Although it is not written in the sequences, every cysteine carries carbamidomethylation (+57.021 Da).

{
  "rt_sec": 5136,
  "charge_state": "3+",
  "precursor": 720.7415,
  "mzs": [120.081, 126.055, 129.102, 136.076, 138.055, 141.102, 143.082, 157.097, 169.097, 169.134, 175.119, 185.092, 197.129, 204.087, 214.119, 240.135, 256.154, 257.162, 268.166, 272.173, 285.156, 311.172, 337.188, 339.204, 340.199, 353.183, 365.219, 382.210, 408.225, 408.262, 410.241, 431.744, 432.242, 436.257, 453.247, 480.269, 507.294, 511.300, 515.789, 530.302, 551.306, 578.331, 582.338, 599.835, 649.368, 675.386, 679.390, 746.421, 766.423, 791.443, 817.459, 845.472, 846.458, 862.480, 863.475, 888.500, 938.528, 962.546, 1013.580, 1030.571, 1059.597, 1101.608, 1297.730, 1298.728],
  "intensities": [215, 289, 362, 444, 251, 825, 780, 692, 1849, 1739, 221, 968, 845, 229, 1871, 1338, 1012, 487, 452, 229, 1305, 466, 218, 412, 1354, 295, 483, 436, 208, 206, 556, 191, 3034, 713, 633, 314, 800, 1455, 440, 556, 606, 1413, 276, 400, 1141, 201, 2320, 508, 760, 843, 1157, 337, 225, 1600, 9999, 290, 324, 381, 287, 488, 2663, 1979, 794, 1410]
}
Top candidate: AAAAPAPVAAAPAAPVPSPAPAAPR
ID confidence: firm, 99%
Modifications: none; Formula: C98H158N28O27; Intensity explained: 87%; Cleavages seen: 18 of 24; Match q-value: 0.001; Residues the ladder does not order: P7-V8, P12-A13, P21-A23
Matched peaks: {"int. AP-CO": 141.102, "b2": 143.082, "int. PS-CO": 157.097, "int. AP": 169.097, "int. PV-CO": 169.134, "y1": 175.119, "int. PS": 185.092, "int. PV": 197.129, "b3": 214.119, "int. AAP": 240.135, "y5++": 256.154, "a4": 257.162, "int. APV": 268.166, "y2": 272.173, "b4": 285.156, "int. AAAP": 311.172, "int. APAP": 337.188, "int. APVA": 339.204, "y7++": 340.199, "int. PSPA": 353.183, "int. PAPV": 365.219, "b5": 382.210, "int. PAPAA": 408.225, "int. PVAAA": 410.241, "y9++": 432.242, "int. PAPVA": 436.257, "b6": 453.247, "int. PAPVAA": 507.294, "y5": 511.300, "y11++": 530.302, "y6": 582.338, "b8": 649.368, "y7": 679.390, "y8": 766.423, "b10": 791.443, "y9-H2O": 845.472, "b11": 862.480, "y9": 863.475, "y21++": 938.528, "y10": 962.546, "b13": 1030.571, "y11": 1059.597, "b14": 1101.608, "b16": 1297.730, "y14": 1298.728}

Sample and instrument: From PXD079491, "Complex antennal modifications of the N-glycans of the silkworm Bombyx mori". The sample was prepared from Bombyx mori. Experimental condition: extract: HILIC glycopeptide enrichment, trypsin in-solution digest. Digestion was done with trypsin. Instrument: Q Exactive HF, HCD.